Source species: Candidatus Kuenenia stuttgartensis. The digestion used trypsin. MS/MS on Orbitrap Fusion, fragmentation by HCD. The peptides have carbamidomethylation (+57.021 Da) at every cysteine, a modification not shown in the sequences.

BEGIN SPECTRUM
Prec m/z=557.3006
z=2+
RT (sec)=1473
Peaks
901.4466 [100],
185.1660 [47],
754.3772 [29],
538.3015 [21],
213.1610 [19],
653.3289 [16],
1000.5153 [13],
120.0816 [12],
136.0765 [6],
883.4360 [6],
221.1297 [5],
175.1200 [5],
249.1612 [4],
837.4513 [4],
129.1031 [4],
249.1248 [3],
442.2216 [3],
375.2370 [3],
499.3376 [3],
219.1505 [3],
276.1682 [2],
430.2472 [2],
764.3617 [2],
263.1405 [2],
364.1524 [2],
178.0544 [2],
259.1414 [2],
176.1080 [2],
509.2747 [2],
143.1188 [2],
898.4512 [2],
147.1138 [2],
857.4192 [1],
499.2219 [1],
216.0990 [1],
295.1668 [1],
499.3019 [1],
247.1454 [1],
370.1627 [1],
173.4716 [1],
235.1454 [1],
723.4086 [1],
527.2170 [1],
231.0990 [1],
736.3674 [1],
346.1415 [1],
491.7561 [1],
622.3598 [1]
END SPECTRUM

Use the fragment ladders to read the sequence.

The 2+ precursor ion, m/z 557.3006, has neutral mass 1112.587 Da.

The y-ion series, read from the C-terminus, with a start of 19.018 (water plus a proton):
y1 175.1200: +156.1022 = R
y2 276.1682: +101.0482 = T
y3 375.2370: +99.0688 = V
y4 538.3015: +163.0645 = Y
y5 653.3289: +115.0274 = D
y6 754.3772: +101.0483 = T
y7 901.4466: +147.0694 = F
y8 1000.5153: +99.0687 = V
Subtracting the last y ion from MH+: 113.08 = L/I

Calculated mass 1112.587 Da; matched peptide IVFTDYVTR. The masses do not tell L from I, so that choice is not read from the ladders.

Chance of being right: 0.99
Fragment assignments: [(120.08, "imm F"), (136.08, "imm Y"), (175.12, "y1"), (185.17, "a2"), (213.16, "b2"), (219.15, "int. VF-CO"), (221.13, "int. FT-CO"), (235.15, "int. YV-CO"), (247.15, "int. VF"), (249.12, "int. FT"), (259.14, "y2-NH3"), (263.14, "int. YV"), (276.17, "y2"), (346.14, "int. FTD-H2O"), (364.15, "int. FTD"), (375.24, "y3"), (442.22, "y7-H2O^2+"), (491.76, "y8-H2O^2+"), (527.22, "int. FTDY"), (538.30, "y4"), (653.33, "y5"), (736.37, "y6-H2O"), (754.38, "y6"), (883.44, "y7-H2O"), (901.45, "y7"), (1000.52, "y8")]